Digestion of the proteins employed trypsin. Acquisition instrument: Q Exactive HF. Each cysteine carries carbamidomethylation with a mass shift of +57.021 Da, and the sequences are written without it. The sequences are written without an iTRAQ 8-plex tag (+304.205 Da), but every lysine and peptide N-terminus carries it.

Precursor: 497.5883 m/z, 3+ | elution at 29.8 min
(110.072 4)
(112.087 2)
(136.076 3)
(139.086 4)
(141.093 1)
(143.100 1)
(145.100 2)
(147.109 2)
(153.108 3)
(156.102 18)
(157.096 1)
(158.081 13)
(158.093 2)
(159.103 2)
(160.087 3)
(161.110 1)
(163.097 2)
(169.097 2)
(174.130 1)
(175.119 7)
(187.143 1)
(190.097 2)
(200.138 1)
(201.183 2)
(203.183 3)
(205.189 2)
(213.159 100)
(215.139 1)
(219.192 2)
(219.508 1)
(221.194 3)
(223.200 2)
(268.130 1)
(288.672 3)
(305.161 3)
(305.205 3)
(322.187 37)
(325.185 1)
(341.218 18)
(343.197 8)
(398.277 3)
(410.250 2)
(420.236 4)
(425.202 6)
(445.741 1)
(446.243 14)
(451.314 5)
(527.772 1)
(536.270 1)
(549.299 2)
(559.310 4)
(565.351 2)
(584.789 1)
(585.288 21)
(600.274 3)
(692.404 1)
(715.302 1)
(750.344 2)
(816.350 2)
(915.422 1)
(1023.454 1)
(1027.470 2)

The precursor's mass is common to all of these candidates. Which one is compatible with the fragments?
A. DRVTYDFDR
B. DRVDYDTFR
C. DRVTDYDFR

Option: C; peptide: DRVTDYDFR.

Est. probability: 0.99
What each peak is: 112.087 R-NH3 immonium; 136.076 Y immonium; 158.093 y1-NH3; 175.119 y1; 288.672 b2^2+; 305.161 y2-NH3; 322.187 y2; 420.236 b1; 446.243 b5^2+; 527.772 b6^2+; 536.270 y8^2+; 559.310 b2-NH3; 585.288 b7^2+; 600.274 y4; 715.302 y5; 816.350 y6; 915.422 y7